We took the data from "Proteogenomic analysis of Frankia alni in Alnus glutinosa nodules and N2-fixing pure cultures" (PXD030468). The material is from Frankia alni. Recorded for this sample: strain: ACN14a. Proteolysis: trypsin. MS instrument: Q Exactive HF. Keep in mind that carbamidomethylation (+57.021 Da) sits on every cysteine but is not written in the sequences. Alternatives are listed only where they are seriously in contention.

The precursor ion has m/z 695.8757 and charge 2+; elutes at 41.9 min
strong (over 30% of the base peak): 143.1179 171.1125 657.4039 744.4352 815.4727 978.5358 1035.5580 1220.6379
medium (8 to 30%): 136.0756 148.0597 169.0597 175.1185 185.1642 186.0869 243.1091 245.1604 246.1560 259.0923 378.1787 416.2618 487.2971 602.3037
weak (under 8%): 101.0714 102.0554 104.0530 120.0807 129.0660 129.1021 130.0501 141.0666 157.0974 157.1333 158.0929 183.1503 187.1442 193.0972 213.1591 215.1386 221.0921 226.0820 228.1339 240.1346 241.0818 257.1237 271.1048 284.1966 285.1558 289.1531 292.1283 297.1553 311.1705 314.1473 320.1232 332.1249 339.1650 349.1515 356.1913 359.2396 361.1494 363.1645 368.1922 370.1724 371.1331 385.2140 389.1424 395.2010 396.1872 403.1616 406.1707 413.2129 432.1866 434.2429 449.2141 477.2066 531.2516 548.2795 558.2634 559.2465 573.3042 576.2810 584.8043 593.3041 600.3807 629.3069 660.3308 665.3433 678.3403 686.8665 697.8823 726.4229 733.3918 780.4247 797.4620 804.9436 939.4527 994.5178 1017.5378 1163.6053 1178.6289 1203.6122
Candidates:
  AVGQGYASGLAGIAR, 99%
Molecular formula: C60H99N19O19; Calculated mass: 1389.7365 Da; Error: +0.3 ppm; Explained intensity: 76%; Bond coverage: 13 of 14; Protein: Tellurium resistance protein terE (terE, Q0RDE6); Residues: 171-185; Residues whose order the peaks leave open: A1-V2
Assignments: y1 175.1185; y2 246.1560; y3 359.2396; y4 416.2618; y5 487.2971; y6 600.3807; y7 657.4039; y8 744.4352; y9 815.4727; y10 978.5358; y11 1035.5580; y12 1163.6053; y13 1220.6379; b2 171.1125; b3 228.1339; b4 356.1913; b5 413.2129; b6 576.2810; y1-NH3 158.0929; y8-H2O 726.4229; y9-H2O 797.4620; y11-H2O 1017.5378; y12-H2O++ 573.3042; y13-NH3 1203.6122; y13-NH3++ 602.3037; b4-NH3 339.1650; b5-H2O 395.2010; b5-NH3 396.1872; b6-H2O 558.2634; b6-NH3 559.2465; b7-H2O 629.3069; a2 143.1179; a6 548.2795; prec-H2O++ 686.8665; AG internal 129.0660; VG-CO internal 129.1021; VG internal 157.0974; GQ internal 186.0869; GY-CO internal 193.0972; GY internal 221.0921; GQG internal 243.1091; VGQ internal 285.1558; GYA internal 292.1283; QGY internal 349.1515; GQGY internal 406.1707; imm. Q 101.0714; imm. Y 136.0756